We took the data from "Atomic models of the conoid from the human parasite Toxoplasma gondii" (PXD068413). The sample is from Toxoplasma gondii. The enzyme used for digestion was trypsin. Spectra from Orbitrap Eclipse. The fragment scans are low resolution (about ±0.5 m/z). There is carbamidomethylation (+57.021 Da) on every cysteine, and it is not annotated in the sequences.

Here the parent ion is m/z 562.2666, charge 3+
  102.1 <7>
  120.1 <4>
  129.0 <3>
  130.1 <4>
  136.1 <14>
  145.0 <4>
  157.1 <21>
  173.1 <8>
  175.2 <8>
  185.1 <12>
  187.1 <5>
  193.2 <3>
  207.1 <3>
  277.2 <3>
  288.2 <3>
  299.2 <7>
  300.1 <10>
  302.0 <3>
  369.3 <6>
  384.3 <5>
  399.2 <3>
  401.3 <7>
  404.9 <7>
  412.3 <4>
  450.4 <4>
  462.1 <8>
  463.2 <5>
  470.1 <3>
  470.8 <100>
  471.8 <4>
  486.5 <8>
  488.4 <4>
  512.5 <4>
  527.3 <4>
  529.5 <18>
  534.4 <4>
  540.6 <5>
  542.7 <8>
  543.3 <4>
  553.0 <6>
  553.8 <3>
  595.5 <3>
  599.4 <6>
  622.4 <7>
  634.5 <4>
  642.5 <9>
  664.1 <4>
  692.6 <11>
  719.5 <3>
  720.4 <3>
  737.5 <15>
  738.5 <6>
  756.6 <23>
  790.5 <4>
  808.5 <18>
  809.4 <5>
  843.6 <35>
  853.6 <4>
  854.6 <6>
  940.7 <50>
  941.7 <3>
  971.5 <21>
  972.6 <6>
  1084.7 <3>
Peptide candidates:
* DGEGELIYAN(deam)GDRFK (0.98)
Modified residues: deamidation on N10; Chemical formula: C73H109N19O27; Calculated mass: 1683.7740 Da; Precursor mass error: +2.3 ppm; Intensity explained: 30%; Backbone bonds with an ion: 10 of 14; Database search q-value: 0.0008; Source protein: Membrane occupation and recognition nexus protein MORN1 (MORN1, A0A125YJY8); Order taken from the database: D1-G2, G11-D12, R13-K15
Interpreted peaks: 120.1 = imm F | 136.1 = imm Y | 145.0 = a2 | 173.1 = b2 | 369.3 = y6^2+ | 404.9 = y7^2+ | 450.4 = y3 | 462.1 = y12^3+ | 486.5 = y8^2+ | 542.7 = y9^2+ | 599.4 = y10^2+ | 622.4 = y5 | 664.1 = y11^2+ | 692.6 = y12^2+ | 719.5 = y6-18 | 737.5 = y6 | 738.5 = y6 isotope | 808.5 = y7 | 809.4 = y7 isotope | 971.5 = y8 | 972.6 = y8 isotope | 1084.7 = y9